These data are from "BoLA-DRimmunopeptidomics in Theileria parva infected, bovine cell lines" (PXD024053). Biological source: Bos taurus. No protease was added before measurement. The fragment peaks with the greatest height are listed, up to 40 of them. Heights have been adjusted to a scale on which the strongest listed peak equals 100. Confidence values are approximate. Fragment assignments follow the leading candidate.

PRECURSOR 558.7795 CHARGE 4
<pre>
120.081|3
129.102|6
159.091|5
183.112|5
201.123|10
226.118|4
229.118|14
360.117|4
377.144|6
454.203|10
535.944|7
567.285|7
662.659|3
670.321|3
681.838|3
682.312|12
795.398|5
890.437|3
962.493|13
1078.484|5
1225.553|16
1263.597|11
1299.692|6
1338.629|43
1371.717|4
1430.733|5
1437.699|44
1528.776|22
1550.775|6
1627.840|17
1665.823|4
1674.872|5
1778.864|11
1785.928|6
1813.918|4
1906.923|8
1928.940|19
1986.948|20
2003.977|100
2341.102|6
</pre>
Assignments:
2003.977	y(17)
1437.699	y(12)
1338.629	y(11)
1986.948	y(17)-NH3
1225.553	y(10)
229.118	b(2)
682.312	b(6)
1778.864	y(15)
201.123	a(2)
454.203	int(PQNN)
1906.923	y(16)
567.285	int(PQNNL)
1550.775	y(13)
377.144	y(3)
1078.484	y(9)
159.091	imm(W)
795.398	b(7)
226.118	int(PQ)
120.081	imm(F)
Putative peptide: LDPQNNLVIFHRGDHVWDG
Estimated confidence: 0.99
Elemental formula: C100H146N30O29 | Precursor error: +0.8 ppm | Cleavages seen: 9 of 18 | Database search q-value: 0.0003 | Source protein: Peptidyl-glycine alpha-amidating monooxygenase (PAM, P10731) | Position in protein: 519-537 | Species: Bos taurus | Measured neutral mass: 2231.089 Da | Stretches of unproven order: L1-D2, H11-V16, W17-G19